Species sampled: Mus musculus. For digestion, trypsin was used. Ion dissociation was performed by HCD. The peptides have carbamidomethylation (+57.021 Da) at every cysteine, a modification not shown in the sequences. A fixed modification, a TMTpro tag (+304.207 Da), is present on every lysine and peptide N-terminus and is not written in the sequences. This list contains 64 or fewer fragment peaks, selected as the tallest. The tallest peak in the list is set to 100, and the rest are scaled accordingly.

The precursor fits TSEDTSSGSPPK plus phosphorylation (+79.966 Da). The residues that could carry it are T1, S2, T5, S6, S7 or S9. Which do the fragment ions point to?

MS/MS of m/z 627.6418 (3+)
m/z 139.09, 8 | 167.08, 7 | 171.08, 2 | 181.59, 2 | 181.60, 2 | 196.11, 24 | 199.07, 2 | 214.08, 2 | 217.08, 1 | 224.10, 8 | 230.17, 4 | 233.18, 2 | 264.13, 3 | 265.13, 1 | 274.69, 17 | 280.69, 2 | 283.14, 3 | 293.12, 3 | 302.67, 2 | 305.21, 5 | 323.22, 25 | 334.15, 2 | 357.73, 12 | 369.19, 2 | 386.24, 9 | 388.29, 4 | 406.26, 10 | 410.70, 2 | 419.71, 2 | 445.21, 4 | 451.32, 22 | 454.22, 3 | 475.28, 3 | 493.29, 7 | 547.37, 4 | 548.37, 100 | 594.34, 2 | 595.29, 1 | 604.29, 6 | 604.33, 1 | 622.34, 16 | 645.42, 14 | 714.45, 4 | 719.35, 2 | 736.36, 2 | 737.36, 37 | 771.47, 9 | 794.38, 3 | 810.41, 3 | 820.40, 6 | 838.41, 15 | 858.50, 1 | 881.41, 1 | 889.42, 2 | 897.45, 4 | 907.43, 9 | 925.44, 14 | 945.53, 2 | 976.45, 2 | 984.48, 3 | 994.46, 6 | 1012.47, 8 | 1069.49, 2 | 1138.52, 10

Ion evidence (b7 at 1012.47 and b8 at 1069.49) fits S9, not S7. ion(s): b6 at 925.44, b7 at 1012.47 and b8 at 1069.49 | fits: S9 | does not fit: S6. Ion evidence (b5 at 838.41, b6 at 925.44 and b7 at 1012.47) fits S9, not T5. S9 bears the modification, and the peptide is TSEDTSSGS[+79.9663]PPK.

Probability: 99%
Fragment annotation: 199.07 = int SE-H2O; 217.08 = int SE; 274.69 = y2^2+; 305.21 = intact tag; 323.22 = y3^2+; 357.73 = y4-H3PO4^2+; 386.24 = y5-H3PO4^2+; 406.26 = b1; 451.32 = y1; 475.28 = b2-H2O; 493.29 = b2; 548.37 = y2; 594.34 = a3; 604.33 = b3-H2O; 622.34 = b3; 645.42 = y3; 714.45 = y4-H3PO4; 719.35 = b4-H2O; 737.36 = b4; 771.47 = y5-H3PO4; 810.41 = a5; 820.40 = b5-H2O; 838.41 = b5; 858.50 = y6-H3PO4; 897.45 = a6; 907.43 = b6-H2O; 925.44 = b6; 945.53 = y7-H3PO4; 984.48 = a7; 994.46 = b7-H2O; 1012.47 = b7; 1069.49 = b8; 1138.52 = b9-H3PO4